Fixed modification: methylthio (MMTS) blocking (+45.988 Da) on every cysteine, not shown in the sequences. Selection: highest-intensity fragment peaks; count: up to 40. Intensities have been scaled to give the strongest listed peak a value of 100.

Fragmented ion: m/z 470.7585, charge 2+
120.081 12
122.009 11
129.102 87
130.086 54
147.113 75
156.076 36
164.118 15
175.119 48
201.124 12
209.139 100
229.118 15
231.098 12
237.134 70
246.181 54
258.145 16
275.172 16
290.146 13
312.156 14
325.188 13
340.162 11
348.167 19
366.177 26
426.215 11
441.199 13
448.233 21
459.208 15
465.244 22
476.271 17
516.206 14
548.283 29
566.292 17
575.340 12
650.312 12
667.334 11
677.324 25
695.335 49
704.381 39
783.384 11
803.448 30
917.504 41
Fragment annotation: 147.113 is y1 +K | 246.181 is y2 +V | 476.271 is y4 +TE | 575.340 is y5 +V | 704.381 is y6 +E | 803.448 is y7 +V | 237.134 is b2 +HV | 366.177 is b3 +E | 465.244 is b4 +V | 566.292 is b5 +T | 695.335 is b6 +E | 348.167 is b6²⁺ | 129.102 is y1-H2O | 130.086 is y1-NH3 | 548.283 is b5-H2O | 677.324 is b6-H2O | 209.139 is a2 | 201.124 is VT internal | 229.118 is VE internal | 231.098 is TE internal | 459.208 is EVTE internal
Ranking:
  HVEVTEVK (confidence 0.99)
Elemental formula: C41H69N11O14
Precursor error: -0.1 ppm
Matched intensity: 70%
Organism: Marchantia polymorpha
Precursor neutral mass: 939.502 Da
Stretches of unproven order: none

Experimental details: The sample derives from Marchantia polymorpha. The digesting enzyme was trypsin. Setup: Orbitrap Exploris 480, HCD.